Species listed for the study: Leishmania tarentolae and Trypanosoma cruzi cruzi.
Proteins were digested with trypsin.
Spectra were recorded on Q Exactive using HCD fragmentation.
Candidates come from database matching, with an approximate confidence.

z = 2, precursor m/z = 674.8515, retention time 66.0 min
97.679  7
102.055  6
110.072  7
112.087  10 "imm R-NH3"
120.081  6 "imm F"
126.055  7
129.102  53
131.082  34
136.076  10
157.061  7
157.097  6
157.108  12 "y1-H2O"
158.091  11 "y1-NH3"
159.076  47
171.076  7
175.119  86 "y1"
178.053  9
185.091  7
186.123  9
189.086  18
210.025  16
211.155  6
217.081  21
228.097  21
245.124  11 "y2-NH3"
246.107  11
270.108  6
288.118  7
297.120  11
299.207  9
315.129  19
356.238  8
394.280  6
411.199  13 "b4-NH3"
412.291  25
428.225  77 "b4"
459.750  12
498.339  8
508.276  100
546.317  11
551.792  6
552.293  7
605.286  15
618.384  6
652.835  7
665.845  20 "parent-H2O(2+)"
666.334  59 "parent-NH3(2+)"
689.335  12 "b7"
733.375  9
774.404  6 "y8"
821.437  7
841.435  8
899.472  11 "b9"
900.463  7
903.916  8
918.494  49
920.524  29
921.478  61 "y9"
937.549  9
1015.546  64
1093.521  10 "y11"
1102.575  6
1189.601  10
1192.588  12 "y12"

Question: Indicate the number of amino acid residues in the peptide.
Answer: Number of residues: 13.

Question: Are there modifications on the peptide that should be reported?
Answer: No reportable modification.

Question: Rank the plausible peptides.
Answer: RVGDFGGPISTSR
P(correct): 0.98
Probably co-isolated: SASSPPFQGWKR/2 at m/z 674.34, with b2 159.076, b3 246.107, y4 546.317, y6 821.437, y7 918.494, y8 1015.546, y9 1102.575, y10 1189.601